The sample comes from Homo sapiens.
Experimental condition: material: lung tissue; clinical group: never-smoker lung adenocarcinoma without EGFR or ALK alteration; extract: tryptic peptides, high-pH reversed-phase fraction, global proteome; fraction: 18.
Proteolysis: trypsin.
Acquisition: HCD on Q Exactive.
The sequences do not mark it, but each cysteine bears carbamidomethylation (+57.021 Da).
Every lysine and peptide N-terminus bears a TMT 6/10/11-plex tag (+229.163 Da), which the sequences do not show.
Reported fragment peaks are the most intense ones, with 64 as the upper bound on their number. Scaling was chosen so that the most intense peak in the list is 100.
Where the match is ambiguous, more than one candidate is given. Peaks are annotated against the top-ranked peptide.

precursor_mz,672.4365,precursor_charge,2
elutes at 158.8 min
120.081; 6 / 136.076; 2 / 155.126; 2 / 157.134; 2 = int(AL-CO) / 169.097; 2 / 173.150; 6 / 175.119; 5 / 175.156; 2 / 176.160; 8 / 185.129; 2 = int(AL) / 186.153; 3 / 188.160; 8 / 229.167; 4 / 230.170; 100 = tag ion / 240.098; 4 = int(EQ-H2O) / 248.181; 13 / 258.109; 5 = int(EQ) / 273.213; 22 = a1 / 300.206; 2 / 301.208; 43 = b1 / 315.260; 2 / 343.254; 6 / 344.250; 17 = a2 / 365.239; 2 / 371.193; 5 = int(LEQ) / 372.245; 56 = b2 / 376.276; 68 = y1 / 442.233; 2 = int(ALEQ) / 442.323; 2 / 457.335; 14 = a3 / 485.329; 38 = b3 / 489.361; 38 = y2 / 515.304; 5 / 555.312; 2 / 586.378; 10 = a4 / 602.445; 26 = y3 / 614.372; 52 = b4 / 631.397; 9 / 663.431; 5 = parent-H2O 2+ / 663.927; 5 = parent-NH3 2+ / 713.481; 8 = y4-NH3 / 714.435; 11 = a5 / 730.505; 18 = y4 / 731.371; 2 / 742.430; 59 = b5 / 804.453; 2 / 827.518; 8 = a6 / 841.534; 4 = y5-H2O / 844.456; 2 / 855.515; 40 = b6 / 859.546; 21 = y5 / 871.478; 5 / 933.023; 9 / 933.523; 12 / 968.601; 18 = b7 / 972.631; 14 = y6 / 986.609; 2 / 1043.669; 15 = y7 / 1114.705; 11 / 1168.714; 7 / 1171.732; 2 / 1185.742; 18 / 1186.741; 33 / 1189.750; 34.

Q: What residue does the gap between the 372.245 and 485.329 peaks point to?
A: Delta = 113.084; match: leucine or isoleucine (L/I) (residue mass 113.084).

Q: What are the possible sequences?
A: {"AALEQLLK": "very high"}

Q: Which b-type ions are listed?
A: b1, b2, b3, b4, b5, b6 and b7.